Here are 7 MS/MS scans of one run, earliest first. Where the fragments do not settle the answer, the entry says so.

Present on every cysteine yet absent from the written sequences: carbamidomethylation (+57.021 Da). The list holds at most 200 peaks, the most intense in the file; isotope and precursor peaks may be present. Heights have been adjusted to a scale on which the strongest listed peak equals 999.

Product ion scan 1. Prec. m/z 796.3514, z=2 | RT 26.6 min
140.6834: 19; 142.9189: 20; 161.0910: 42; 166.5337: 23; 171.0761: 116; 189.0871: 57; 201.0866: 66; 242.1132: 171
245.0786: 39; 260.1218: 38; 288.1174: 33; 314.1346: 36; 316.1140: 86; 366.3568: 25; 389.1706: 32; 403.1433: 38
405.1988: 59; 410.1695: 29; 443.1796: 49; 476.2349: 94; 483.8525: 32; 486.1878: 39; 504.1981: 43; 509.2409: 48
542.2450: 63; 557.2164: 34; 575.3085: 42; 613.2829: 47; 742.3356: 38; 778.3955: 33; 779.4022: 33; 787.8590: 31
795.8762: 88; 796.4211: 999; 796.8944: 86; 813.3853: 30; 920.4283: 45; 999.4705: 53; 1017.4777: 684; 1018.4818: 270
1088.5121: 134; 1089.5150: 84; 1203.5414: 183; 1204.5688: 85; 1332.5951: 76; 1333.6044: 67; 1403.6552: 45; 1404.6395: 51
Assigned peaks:
405.1988: y3
476.2349: y4
575.3085: y5
920.4283: y8
1017.4777: y9
509.2409: y9 2+
1088.5121: y10
1203.5414: y11
1332.5951: y12
189.0871: b2
260.1218: b3
389.1706: b4
504.1981: b5
999.4705: y9-H2O
171.0761: b2-H2O
242.1132: b3-H2O
486.1878: b5-H2O
557.2164: b6-H2O
161.0910: a2
201.0866: AE internal
245.0786: ED internal
288.1174: SAE internal
314.1346: PSE internal
316.1140: AED internal
443.1796: PSEE internal
542.2450: PSEEV internal
613.2829: PSEEVA internal
1018.4818: y9 M+1
1089.5150: y10 M+1
1333.6044: y12 M+1
Best candidate: TSAEDAPSEEVAEEK
Estimated confidence: high
Other contenders: none found

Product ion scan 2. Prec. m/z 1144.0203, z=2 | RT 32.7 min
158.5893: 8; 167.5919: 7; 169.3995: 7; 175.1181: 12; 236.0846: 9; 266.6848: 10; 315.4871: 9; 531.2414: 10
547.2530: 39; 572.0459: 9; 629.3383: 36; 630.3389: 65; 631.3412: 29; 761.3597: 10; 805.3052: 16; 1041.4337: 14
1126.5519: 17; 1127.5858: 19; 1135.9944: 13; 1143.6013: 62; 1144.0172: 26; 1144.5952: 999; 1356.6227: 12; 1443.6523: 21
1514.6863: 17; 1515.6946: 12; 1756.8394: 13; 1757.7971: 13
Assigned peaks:
531.2414: y4
805.3052: y6
1041.4337: y8
1356.6227: y11
1443.6523: y12
1514.6863: y13
1756.8394: b16
1515.6946: y13 M+1
Best candidate: AVSCLNQASTTLHVNCSHCK
Estimated confidence: fairly high
Other contenders: none found

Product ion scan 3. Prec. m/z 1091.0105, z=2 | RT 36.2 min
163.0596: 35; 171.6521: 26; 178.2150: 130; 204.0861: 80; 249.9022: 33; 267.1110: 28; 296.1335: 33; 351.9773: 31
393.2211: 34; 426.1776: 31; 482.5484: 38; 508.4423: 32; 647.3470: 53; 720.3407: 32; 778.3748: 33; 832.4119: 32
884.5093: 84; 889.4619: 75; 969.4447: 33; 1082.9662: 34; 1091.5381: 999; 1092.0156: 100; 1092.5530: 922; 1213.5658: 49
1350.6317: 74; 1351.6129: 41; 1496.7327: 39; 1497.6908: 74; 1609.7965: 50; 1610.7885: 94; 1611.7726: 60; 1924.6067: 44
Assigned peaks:
889.4619: y8
1609.7965: y13
296.1335: b3
832.4119: b7
969.4447: b8
1610.7885: y13 M+1
Best candidate: SAHEFLFHYCGQHLHAAR
Estimated confidence: fairly high
Other contenders: none found

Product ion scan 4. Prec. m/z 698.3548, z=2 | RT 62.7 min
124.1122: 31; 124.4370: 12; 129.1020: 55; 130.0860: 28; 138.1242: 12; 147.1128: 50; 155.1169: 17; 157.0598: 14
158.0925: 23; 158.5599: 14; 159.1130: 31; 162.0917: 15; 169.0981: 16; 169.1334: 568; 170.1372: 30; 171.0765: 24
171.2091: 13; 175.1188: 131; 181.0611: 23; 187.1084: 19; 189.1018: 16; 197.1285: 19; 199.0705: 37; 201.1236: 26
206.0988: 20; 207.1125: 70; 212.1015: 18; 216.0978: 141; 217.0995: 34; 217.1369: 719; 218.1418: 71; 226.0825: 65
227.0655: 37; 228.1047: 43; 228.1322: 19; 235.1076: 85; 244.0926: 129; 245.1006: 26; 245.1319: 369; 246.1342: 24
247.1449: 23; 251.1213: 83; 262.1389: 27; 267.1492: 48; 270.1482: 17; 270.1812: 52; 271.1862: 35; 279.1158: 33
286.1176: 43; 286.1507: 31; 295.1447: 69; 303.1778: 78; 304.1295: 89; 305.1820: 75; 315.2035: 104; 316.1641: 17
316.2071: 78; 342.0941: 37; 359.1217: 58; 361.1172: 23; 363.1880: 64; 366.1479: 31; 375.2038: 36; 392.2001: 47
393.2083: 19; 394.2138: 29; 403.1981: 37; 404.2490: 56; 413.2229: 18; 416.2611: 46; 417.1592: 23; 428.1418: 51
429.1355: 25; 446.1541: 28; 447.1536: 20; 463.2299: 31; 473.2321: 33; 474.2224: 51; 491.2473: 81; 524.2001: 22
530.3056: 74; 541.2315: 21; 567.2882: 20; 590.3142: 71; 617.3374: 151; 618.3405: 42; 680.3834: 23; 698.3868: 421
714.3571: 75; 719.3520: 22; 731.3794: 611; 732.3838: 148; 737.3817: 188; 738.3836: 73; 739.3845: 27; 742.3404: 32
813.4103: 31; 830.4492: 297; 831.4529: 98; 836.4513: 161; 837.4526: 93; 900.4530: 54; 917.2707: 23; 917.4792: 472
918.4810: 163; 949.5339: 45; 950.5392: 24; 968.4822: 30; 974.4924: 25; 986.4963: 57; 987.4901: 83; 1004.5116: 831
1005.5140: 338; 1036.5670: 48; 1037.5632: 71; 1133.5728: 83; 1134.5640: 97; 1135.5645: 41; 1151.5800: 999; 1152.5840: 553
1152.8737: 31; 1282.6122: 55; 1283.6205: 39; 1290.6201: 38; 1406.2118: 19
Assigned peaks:
175.1188: y1
303.1778: y2
416.2611: y3
530.3056: y4
617.3374: y5
731.3794: y6
830.4492: y7
917.4792: y8
1004.5116: y9
1151.5800: y10
1282.6122: y11
245.1319: b2
392.2001: b3
158.0925: y1-NH3
286.1507: y2-NH3
714.3571: y6-NH3
900.4530: y8-NH3
986.4963: y9-H2O
987.4901: y9-NH3
1133.5728: y10-H2O
1134.5640: y10-NH3
567.2882: y10-H2O 2+
217.1369: a2
159.1130: SV-CO internal
169.0981: SV-H2O internal
187.1084: SV internal
207.1125: FS-CO internal
228.1322: NL internal
235.1076: FS internal
251.1213: MF-CO internal
279.1158: MF internal
366.1479: MFS internal
218.1418: a2 M+1
246.1342: b2 M+1
618.3405: y5 M+1
732.3838: y6 M+1
831.4529: y7 M+1
918.4810: y8 M+1
1005.5140: y9 M+1
1135.5645: y10-NH3 M+1
1152.5840: y10 M+1
1283.6205: y11 M+1
Best candidate: LMFSSVNSNLQR
Estimated confidence: high
Other contenders: none found

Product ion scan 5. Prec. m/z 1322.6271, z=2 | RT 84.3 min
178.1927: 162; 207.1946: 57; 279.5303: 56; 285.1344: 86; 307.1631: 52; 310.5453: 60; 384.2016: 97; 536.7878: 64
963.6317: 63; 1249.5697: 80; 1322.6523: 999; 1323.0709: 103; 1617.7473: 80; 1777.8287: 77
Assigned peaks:
1617.7473: y14
285.1344: b2
384.2016: b3
1249.5697: b22 2+
Best candidate: FHVIVAECAPFCQGHEMAVNLSK
Estimated confidence: low
Other contenders: none found

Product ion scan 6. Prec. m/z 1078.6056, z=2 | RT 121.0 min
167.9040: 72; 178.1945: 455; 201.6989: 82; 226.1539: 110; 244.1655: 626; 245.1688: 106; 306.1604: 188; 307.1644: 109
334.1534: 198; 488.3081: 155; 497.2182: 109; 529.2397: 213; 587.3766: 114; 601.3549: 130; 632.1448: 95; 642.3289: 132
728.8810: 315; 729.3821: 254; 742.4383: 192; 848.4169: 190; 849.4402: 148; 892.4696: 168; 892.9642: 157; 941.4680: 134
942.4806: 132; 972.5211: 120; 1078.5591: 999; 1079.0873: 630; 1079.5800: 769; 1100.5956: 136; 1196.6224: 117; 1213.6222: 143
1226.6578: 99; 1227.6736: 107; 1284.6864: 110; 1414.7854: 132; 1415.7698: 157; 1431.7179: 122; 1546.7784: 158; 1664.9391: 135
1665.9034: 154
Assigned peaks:
488.3081: y4
587.3766: y5
1414.7854: y12
1664.9391: y14
742.4383: b6
972.5211: b8
1100.5956: b9
728.8810: b12 2+
892.4696: b15 2+
1196.6224: b10-NH3
729.3821: b12 2+ M+1
892.9642: b15 2+ M+1
Best candidate: LLQHHITEQLQDIVDILK
Estimated confidence: fairly high
Other contenders: none found

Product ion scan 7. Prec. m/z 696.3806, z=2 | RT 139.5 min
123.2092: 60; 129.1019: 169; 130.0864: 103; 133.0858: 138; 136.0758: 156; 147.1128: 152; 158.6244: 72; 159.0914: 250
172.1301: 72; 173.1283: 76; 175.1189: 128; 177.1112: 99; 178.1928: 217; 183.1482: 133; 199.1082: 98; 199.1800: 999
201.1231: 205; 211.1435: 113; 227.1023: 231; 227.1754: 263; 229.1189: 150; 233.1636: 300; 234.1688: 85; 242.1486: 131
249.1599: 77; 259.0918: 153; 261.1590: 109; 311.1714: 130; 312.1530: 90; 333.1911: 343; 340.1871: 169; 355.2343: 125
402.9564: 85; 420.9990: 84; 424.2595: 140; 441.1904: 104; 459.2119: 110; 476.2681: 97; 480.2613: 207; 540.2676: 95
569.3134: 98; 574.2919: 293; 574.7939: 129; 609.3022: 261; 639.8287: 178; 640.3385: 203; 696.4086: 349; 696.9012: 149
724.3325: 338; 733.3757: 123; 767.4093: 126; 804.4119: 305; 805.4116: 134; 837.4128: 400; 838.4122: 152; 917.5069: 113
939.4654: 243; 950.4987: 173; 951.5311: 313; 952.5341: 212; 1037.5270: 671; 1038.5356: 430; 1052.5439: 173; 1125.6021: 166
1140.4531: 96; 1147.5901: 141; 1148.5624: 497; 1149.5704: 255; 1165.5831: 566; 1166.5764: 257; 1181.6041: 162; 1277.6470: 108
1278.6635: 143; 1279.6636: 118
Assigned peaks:
147.1128: y1
333.1911: y2
480.2613: y3
609.3022: y4
724.3325: y5
837.4128: y6
950.4987: y7
1037.5270: y8
1165.5831: y9
1278.6635: y10
227.1754: b2
355.2343: b3
129.1019: y1-H2O
130.0864: y1-NH3
1147.5901: y9-H2O
1148.5624: y9-NH3
574.2919: y9-H2O 2+
424.2595: b4-H2O
199.1800: a2
173.1283: SL-CO internal
201.1231: SL internal
229.1189: LD internal
242.1486: IQ internal
159.0914: immonium W
574.7939: y9-H2O 2+ M+1
838.4122: y6 M+1
1038.5356: y8 M+1
1149.5704: y9-NH3 M+1
1166.5764: y9 M+1
1279.6636: y10 M+1
Best candidate: IIQSLLDEFWK
Estimated confidence: high
Other contenders: none found

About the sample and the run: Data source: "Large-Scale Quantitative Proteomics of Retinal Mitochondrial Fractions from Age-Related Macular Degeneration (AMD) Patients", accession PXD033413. Sample origin: Homo sapiens. Recorded for this sample: material: retinal pigment epithelium, organelle-enriched fraction; clinical group: no AMD (Minnesota Grading System stage 1). Digestion of the proteins employed trypsin. Spectra were acquired on Orbitrap Fusion Lumos.